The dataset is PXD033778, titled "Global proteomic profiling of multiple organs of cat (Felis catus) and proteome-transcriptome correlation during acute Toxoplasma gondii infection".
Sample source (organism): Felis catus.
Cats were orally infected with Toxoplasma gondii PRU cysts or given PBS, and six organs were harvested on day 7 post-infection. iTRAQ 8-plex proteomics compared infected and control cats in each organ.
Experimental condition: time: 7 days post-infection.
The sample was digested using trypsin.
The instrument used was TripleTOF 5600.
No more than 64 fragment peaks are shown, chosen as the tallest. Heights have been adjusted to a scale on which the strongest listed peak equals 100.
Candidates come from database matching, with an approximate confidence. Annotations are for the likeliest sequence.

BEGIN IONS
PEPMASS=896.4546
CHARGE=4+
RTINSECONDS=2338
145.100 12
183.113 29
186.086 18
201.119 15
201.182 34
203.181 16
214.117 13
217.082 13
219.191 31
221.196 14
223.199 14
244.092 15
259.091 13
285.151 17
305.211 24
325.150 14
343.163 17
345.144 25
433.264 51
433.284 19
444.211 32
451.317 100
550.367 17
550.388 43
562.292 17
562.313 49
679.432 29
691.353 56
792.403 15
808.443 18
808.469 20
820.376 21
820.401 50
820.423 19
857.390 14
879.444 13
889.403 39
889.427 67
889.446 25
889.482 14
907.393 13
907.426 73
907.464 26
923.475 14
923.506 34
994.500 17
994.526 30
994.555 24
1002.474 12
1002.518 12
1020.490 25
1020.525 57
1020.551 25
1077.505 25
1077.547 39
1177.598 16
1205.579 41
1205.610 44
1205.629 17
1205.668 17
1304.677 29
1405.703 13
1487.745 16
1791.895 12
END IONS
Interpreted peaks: 451.317: y(1) +K(itraq8); 550.388: y(2) +V; 679.432: y(3) +E; 808.469: y(4) +E; 923.506: y(5) +D; 994.526: y(6) +A; 433.264: b(1) +(itraq8)-Q; 562.313: b(2) +E; 691.353: b(3) +E; 820.401: b(4) +E; 907.426: b(5) +S; 1020.525: b(6) +L; 1077.547: b(7) +G; 1205.610: b(8) +Q; 1304.677: b(9) +V; 1405.703: b(10) +T; 889.427: b(5)-H2O; 1002.518: b(6)-H2O; 792.403: a(4); 1177.598: a(8); 1791.895: p^2+; 186.086: internal GQ; 214.117: internal VN; 217.082: internal ES; 244.092: internal DQ; 259.091: internal EE; 343.163: internal DQV; 444.211: internal QVTD; 305.211: whole tag
Sequence: (itraq8)-QEEESLGQVTDQVEVNAQNSVADEEVK(itraq8)
Estimated confidence: 99%
Modifications: an iTRAQ 8-plex tag on the N-terminus and an iTRAQ 8-plex tag on K27
Chemical formula: C135[13C]14H244N40[15N]2O59
Precursor error: +2.8 ppm
Bond coverage: 16 of 26
Protein: Caldesmon 1 (CALD1, A0ABI7WYJ1)
Position in protein: 124-150
Species: Felis catus
Observed mass: 3581.789 Da
Residues whose order the peaks leave open: D11-V21